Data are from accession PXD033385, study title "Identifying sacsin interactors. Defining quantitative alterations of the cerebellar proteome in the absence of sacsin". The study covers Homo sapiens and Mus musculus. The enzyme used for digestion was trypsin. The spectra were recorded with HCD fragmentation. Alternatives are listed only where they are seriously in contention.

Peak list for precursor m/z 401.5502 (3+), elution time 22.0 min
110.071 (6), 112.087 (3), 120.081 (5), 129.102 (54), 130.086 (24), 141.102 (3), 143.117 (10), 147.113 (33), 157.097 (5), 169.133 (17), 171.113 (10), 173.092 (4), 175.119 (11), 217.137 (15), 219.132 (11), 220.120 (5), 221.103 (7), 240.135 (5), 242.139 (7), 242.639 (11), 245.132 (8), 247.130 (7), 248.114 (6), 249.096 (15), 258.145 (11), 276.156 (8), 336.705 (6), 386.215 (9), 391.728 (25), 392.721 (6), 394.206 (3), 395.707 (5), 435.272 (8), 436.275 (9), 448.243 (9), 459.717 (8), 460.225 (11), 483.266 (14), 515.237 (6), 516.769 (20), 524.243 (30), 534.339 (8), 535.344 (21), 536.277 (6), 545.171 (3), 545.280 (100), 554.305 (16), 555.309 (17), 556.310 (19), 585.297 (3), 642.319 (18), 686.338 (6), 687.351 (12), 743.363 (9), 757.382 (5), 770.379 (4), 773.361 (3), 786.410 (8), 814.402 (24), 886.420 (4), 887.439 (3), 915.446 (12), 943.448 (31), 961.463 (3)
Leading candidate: LGLERADTAEK
Match probability: 99%
PTMs: none
Elemental formula: C50H87N15O19
Precursor error: -1.2 ppm
Bonds covered: 7 of 10
Observed mass: 1201.629 Da
Order not fixed by the main ion series: R5-D7, T8-A9
Ion assignments:
112.087	imm. R-NH3
129.102	y1-H2O
130.086	y1-NH3
143.117	a2
147.113	y1
171.113	b2
258.145	y2-H2O
276.156	y2
395.707	y7^2
448.243	y4
460.225	y8^2
516.769	y9^2
536.277	y10-H2O^2
545.280	y10^2